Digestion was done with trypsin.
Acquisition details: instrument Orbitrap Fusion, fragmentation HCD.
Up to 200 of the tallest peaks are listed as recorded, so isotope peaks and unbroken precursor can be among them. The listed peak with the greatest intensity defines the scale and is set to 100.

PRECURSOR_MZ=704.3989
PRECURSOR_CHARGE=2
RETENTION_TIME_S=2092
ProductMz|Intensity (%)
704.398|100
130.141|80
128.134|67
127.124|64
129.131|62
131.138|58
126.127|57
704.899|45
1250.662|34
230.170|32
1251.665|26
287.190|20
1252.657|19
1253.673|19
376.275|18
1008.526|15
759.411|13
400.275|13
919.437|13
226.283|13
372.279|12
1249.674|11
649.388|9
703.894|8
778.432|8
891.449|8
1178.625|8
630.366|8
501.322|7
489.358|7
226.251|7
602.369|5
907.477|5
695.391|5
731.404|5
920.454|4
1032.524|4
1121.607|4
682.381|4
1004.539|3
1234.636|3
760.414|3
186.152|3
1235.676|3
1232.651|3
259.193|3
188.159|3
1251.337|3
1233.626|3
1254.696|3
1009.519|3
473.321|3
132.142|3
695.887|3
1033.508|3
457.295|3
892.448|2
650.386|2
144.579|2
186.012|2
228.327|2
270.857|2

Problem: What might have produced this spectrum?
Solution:
* (tmt)-GITEEC(cam)LK(tmt) (0.99)

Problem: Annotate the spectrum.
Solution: 704.398: prec++, 130.141: tag reporter, 128.134: tag reporter, 127.124: tag reporter, 129.131: tag reporter, 131.138: tag reporter, 126.127: tag reporter, 704.899: prec++ 13C, 230.170: whole tag, 287.190: b1, 376.275: y1, 1008.526: y6, 759.411: b5, 400.275: b2, 919.437: b6, 372.279: a2, 649.388: y3, 778.432: y4, 891.449: a6, 630.366: b4, 501.322: b3, 489.358: y2, 602.369: a4, 907.477: y5, 695.391: prec-H2O++, 1032.524: b7, 1121.607: y7, 760.414: b5 13C, 259.193: a1, 473.321: a3, 132.142: tag reporter 13C, 695.887: prec-H2O++ 13C, 892.448: a6 13C, 650.386: y3 13C

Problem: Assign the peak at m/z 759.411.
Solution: m/z 759.411 is identified as b5, representing the first 5 residues (GITEE), charge 1+.

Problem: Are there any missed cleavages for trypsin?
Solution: No missed cleavages.

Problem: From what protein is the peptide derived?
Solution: Apoptotic chromatin condensation inducer in the nucleus (ACIN1, Q9UKV3), residues 541 to 548.

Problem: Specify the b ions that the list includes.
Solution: b1, b2, b3, b4, b5, b6 and b7.